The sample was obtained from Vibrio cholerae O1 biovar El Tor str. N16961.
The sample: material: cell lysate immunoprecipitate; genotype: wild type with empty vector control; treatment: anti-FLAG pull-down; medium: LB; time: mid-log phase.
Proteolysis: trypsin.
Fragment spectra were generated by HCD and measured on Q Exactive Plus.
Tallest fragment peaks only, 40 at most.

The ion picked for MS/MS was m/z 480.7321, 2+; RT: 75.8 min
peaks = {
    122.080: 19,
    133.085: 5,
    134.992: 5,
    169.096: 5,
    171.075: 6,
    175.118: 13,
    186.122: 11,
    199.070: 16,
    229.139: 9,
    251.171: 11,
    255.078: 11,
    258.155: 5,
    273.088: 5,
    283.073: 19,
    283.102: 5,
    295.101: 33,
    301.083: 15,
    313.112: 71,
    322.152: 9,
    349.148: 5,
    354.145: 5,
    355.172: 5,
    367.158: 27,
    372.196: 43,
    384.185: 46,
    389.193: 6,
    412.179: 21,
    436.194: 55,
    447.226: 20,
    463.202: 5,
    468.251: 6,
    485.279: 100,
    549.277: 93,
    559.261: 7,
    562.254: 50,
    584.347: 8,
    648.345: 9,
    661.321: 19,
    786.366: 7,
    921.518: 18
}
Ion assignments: y1 +R at 175.118, y2 +M[Oxidation] at 322.152, y3 +N at 436.194, y4 +L at 549.277, y5 +V at 648.345, b2 +[Gln->pyro-Glu]-QS at 199.070, b3 +N at 313.112, b4 +V at 412.179, y2-CH4SO at 258.155, y3-CH4SO at 372.196, y4-CH4SO at 485.279, y5-CH4SO at 584.347, b3-H2O at 295.101, a2 at 171.075, a4 at 384.185
Best hit: [Gln->pyro-Glu]-QSNVLNM[Oxidation]R
Conf.: 0.99
Modified residues: cyclisation to pyroglutamate on the N-terminus and oxidation on M7 | Intensity explained: 64% | Bond coverage: 6 of 7 | Species: Vibrio cholerae | Precursor neutral mass: 959.450 Da